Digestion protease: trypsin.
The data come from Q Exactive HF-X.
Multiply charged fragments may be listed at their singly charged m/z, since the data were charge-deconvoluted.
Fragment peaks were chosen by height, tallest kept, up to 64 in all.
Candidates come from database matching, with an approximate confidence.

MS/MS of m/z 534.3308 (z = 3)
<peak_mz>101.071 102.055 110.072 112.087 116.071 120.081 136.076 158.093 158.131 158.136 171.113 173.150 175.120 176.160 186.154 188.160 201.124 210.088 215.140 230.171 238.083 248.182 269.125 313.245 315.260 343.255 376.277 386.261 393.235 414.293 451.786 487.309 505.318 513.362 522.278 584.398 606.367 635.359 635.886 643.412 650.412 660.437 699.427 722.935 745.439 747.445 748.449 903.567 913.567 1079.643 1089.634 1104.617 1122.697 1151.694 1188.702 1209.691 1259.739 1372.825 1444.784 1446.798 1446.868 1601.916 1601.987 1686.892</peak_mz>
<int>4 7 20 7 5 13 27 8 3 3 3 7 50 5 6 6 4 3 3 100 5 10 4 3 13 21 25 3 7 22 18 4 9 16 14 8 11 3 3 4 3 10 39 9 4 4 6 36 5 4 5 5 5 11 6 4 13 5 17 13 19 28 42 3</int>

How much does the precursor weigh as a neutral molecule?
1599.971 Da; that is (m/z − 1.00728) times 3.

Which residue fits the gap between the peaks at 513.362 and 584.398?
The gap amounts to 71.036; the matching residue is alanine (A) at residue mass 71.037.

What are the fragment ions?
175.120: y1 | 660.437: y3 | 451.786: y5++ | 343.255: b1 | 414.293: b2 | 513.362: b3 | 584.398: b4 | 699.427: b5 | 158.093: y1-NH3 | 643.412: y3-NH3 | 315.260: a1 | 101.071: immonium Q | 102.055: immonium E | 112.087: immonium R-NH3 | 230.171: intact tag

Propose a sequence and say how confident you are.
[TMT6plex]-LAVADLEK[TMT6plex]QR
Probability: 0.99